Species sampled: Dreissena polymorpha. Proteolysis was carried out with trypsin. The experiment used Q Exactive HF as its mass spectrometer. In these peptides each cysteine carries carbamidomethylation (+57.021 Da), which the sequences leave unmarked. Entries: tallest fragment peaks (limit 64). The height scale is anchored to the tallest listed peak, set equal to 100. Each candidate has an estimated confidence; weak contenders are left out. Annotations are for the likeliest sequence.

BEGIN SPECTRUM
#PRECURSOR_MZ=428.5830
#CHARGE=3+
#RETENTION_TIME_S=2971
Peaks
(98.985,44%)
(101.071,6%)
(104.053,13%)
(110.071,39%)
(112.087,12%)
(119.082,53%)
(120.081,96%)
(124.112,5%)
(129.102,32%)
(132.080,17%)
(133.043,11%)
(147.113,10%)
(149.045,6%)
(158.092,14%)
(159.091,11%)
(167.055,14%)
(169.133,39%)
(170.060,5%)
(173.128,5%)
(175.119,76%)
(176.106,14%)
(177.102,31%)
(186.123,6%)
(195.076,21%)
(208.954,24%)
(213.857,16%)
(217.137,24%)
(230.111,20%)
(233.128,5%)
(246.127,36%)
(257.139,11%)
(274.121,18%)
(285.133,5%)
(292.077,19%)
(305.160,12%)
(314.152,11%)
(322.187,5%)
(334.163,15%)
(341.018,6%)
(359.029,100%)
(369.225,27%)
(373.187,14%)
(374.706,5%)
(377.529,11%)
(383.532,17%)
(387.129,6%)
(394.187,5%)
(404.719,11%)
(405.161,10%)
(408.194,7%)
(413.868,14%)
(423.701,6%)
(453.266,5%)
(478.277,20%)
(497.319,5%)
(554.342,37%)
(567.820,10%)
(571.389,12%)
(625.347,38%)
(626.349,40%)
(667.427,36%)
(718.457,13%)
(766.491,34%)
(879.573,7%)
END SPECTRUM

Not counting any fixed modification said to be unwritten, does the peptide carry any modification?
Negative.

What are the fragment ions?
175.119 y1, 369.225 y3, 497.319 y4, 554.342 y5, 667.427 y6, 766.491 y7, 879.573 y8, 405.161 b3, 158.092 y1-NH3, 217.137 a2, 373.187 int. CIV, 104.053 imm. M, 112.087 imm. R-NH3, 133.043 imm. C(cam)

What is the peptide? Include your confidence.
IMCIVLGKPPR (confident)

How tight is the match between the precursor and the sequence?
The m/z calculates to 428.5824, so the error is +1.4 ppm.

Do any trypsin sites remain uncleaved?
None.

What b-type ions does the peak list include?
b3.

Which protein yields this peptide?
Bleomycin hydrolase (DPMN_015176, A0A9D4ND52), residues 219 to 229.